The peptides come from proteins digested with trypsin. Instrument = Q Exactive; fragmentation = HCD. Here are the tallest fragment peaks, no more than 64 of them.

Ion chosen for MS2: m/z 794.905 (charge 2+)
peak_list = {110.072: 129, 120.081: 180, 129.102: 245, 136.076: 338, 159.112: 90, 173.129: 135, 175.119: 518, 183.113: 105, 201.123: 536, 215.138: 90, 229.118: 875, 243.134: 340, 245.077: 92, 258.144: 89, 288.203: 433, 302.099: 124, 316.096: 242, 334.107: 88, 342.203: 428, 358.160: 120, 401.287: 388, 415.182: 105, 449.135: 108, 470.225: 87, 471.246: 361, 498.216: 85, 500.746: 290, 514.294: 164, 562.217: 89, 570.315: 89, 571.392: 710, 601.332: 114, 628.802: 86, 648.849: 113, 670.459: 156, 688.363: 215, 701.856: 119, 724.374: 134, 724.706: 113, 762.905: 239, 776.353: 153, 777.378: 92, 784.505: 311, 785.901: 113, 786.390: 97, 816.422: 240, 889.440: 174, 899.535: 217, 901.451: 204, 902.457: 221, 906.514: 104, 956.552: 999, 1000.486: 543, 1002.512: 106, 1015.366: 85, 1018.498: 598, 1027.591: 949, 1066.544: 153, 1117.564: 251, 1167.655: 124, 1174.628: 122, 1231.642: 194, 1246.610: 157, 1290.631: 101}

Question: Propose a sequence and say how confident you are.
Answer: LDEGM[Oxidation]AGDNVGLLLR (0.99)

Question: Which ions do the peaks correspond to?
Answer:
* 175.12 = y1
* 201.12 = a2
* 229.12 = b2
* 245.08 = int(DE)
* 288.20 = y2
* 302.10 = int(DEG)
* 316.10 = int(EGM[Oxidation]-H2O)
* 334.11 = int(EGM[Oxidation])
* 358.16 = b3
* 401.29 = y3
* 415.18 = b4
* 449.14 = int(DEGM[Oxidation])
* 498.22 = b5-CH4SO
* 514.29 = y10(2+)
* 562.22 = b5
* 571.39 = y5
* 670.46 = y6
* 762.91 = parent-CH4SO(2+)
* 784.51 = y7
* 785.90 = parent-H2O(2+)
* 786.39 = parent-NH3(2+)
* 899.54 = y8
* 956.55 = y9
* 1027.59 = y10
* 1167.66 = y12-CH4SO
* 1174.63 = y11
* 1231.64 = y12

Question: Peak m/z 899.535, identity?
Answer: m/z 899.535 is identified as y8, representing the last 8 residues (DNVGLLLR), charge 1+.